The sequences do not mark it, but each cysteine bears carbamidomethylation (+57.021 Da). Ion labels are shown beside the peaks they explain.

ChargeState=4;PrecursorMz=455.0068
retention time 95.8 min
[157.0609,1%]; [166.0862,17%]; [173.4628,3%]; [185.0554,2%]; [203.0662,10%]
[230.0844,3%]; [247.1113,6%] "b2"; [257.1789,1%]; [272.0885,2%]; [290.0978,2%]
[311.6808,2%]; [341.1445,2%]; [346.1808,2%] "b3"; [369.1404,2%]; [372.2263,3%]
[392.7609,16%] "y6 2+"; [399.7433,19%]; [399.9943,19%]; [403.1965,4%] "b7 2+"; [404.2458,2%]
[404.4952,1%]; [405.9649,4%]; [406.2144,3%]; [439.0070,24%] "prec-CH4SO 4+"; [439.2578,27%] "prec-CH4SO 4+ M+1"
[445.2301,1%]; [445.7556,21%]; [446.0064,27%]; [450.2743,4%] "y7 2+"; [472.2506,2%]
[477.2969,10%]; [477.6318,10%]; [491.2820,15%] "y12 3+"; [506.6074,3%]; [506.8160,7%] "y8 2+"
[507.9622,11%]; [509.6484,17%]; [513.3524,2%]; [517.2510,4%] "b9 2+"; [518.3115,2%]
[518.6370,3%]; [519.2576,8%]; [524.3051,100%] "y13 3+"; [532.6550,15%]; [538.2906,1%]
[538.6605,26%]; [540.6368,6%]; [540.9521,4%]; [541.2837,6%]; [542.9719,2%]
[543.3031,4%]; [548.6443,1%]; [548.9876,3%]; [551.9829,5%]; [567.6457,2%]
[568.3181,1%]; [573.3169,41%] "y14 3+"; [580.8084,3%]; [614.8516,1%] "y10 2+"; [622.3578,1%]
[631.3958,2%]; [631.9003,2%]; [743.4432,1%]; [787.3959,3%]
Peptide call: VM(ox)VSRSEIDLLNIRR, 99%
PTMs: oxidation on M2
Monoisotopic mass: 1815.9989 Da
Mass error: -0.4 ppm
Share of listed intensity explained: 45%
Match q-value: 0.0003
Protein: Annexin A6 (Anxa6, P14824)
Residues: 625-639
Taxon: Mus musculus

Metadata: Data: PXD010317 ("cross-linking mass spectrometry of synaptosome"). organism=Mus musculus. Sample details: run type: fraction series; strain: C57BL/6; material: hippocampus; extract: synaptosome fraction; treatment: DSSO cross-linking; fraction: SCX fraction 19. Enzyme: trypsin. The measurements used LTQ Orbitrap Elite as the mass spectrometer and CID for fragmentation.